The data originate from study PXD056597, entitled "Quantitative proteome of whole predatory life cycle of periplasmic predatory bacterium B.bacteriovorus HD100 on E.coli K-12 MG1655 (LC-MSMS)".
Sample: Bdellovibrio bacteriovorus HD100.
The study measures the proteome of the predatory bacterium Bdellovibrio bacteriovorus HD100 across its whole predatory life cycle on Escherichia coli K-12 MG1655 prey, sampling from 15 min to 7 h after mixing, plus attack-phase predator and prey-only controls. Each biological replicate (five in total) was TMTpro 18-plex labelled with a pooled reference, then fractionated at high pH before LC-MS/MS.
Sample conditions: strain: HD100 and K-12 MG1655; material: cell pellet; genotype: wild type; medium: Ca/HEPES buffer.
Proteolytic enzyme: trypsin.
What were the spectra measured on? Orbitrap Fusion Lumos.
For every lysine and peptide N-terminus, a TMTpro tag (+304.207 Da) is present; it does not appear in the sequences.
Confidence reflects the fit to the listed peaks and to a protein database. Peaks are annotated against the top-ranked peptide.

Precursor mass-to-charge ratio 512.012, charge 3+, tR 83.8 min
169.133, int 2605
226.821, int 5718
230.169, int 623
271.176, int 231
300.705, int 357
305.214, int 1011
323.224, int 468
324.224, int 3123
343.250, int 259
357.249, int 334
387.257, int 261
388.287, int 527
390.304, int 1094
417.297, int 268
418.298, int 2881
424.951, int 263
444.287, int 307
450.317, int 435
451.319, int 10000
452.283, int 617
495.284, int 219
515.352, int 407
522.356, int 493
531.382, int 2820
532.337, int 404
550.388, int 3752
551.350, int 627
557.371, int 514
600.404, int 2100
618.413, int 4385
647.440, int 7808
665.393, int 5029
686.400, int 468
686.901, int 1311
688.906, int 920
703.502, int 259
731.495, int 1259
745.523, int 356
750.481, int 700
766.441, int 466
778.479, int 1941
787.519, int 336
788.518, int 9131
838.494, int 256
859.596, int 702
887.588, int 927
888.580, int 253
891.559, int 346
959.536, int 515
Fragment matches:
| m/z | ion |
|---|---|
| 451.319 | y1 |
| 788.518 | b5 |
| 647.440 | y3 |
| 618.413 | b3 |
| 550.388 | y2 |
| 324.224 | y3^2 |
| 418.298 | b1 |
| 531.382 | b2 |
| 600.404 | b3-H2O |
| 731.495 | b4 |
| 390.304 | a1 |
| 305.214 | cleaved tag |
| 887.588 | b6 |
| 859.596 | a6 |
| 703.502 | a4 |
Likeliest peptide: LISLGVPVK
Certainty: very strong
PTMs: only the fixed ones | Theoretical neutral mass: 1533.0151 Da | Intensity explained: 64% | Bonds covered: 8 of 8 | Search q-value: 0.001 | Protein: DNA polymerase III subunit gamma/tau (dnaX, Q6MH32) | Location: 522-530 | Taxon: Bdellovibrio bacteriovorus | Stretches of unproven order: none